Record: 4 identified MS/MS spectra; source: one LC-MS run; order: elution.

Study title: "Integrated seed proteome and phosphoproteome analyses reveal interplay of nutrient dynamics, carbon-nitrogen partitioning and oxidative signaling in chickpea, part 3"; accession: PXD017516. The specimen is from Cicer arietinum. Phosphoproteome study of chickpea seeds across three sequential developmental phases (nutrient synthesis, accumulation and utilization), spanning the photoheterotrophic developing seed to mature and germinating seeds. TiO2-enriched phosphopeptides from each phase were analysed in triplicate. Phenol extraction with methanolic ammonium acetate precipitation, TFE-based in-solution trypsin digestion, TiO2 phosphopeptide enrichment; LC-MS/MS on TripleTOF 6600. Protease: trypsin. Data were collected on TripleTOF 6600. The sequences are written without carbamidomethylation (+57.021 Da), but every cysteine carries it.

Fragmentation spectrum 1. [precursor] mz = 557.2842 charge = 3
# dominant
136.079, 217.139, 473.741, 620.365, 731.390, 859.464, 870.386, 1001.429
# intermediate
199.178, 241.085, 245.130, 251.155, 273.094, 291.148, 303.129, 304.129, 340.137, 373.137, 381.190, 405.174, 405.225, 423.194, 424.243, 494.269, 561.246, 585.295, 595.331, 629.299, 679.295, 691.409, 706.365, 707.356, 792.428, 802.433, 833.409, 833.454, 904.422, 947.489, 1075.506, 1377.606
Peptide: IHATATESGADQELVK
Match confidence: highly likely
Ions assigned: 251.155 [b2]; 373.137 [DQE internal]; 381.190 [HATA internal]; 405.225 [b4-H2O]; 473.741 [y9 2+]; 494.269 [b5]; 595.331 [b6]; 706.365 [b7-H2O]; 731.390 [y6]; 802.433 [y7]; 859.464 [y8]; 1075.506 [y10]

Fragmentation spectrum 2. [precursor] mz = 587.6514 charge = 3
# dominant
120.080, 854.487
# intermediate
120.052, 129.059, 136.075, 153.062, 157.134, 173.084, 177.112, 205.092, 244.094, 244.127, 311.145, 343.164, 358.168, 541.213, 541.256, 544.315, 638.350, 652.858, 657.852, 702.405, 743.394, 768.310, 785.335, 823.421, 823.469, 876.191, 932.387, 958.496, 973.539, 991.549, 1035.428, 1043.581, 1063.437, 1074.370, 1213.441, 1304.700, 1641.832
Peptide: [Gln->pyro-Glu]-QFVVEAIHPGRPNVSK
Match confidence: highly likely
Ions assigned: 120.080 [F immonium]; 544.315 [y5]; 652.858 [y12 2+]; 657.852 [b12 2+]; 702.405 [y13 2+]; 854.487 [y8]; 973.539 [y9-H2O]; 991.549 [y9]; 1304.700 [y12]

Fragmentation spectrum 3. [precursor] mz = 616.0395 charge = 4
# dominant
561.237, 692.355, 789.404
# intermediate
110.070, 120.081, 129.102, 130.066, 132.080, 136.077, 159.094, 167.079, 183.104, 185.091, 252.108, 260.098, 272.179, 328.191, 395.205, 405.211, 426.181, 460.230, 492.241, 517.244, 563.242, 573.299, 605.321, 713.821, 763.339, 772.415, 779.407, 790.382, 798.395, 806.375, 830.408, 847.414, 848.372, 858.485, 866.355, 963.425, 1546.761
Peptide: TDKDGWYPPGHGDVFPSLSNSGK
Match confidence: highly likely
Ions assigned: 110.070 [H immonium]; 120.081 [F immonium]; 129.102 [y1-H2O]; 136.077 [Y immonium]; 159.094 [W immonium]; 167.079 [PS-H2O internal]; 185.091 [PS internal]; 252.108 [GHG internal]; 395.205 [y8 2+]; 405.211 [y4]; 460.230 [y9-NH3 2+]; 492.241 [y5]; 561.237 [PPGHGD internal]; 605.321 [y6]; 692.355 [y7]; 763.339 [b14 2+]; 789.404 [y8]; 798.395 [y16 2+]; 848.372 [b7-H2O]; 866.355 [b7]; 963.425 [b8]

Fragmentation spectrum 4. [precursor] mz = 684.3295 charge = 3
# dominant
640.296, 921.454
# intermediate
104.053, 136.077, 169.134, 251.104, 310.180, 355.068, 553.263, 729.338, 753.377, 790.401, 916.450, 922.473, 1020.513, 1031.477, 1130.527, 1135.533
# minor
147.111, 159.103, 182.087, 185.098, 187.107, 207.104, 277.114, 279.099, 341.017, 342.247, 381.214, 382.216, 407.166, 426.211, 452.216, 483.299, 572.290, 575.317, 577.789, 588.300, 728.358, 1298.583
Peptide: KPVYSGTGMVDYLSGDAYK
Match confidence: almost certain
Ions assigned: 104.053 [M immonium]; 136.077 [Y immonium]; 147.111 [y1]; 251.104 [YS internal]; 279.099 [DY internal]; 310.180 [y2]; 381.214 [y3]; 452.216 [b9-H2O 2+]; 553.263 [y5]; 575.317 [b5]; 640.296 [y6]; 753.377 [y7]; 790.401 [b8]; 916.450 [y8]; 921.454 [b9]; 1020.513 [b10]; 1031.477 [y9]; 1130.527 [y10]; 1135.533 [b11]; 1298.583 [b12]